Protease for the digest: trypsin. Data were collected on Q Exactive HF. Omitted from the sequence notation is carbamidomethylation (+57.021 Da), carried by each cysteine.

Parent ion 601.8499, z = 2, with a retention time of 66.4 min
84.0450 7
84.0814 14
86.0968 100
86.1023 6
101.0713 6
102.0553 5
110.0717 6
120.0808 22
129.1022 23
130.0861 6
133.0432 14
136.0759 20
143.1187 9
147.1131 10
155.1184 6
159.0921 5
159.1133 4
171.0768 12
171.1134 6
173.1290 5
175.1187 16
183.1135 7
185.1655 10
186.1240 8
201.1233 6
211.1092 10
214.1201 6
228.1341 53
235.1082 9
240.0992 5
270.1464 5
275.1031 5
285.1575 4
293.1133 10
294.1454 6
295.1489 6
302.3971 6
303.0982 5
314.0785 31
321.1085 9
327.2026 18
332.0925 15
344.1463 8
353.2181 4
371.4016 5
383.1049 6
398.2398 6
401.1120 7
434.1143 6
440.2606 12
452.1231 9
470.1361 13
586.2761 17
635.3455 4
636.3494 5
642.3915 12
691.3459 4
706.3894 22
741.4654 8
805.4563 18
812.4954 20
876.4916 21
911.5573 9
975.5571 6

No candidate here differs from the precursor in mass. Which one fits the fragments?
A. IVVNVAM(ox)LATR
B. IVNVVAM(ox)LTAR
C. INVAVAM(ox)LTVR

C fits best.

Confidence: firm
Marked peaks:
- 86.0968: imm L/I
- 175.1187: y1
- 211.1092: b2-NH3
- 228.1341: b2
- 285.1575: int NVA
- 327.2026: b3
- 398.2398: b4
- 635.3455: y5
- 642.3915: y6-CH4SO
- 706.3894: y6
- 805.4563: y7
- 812.4954: y8-CH4SO
- 876.4916: y8
- 975.5571: y9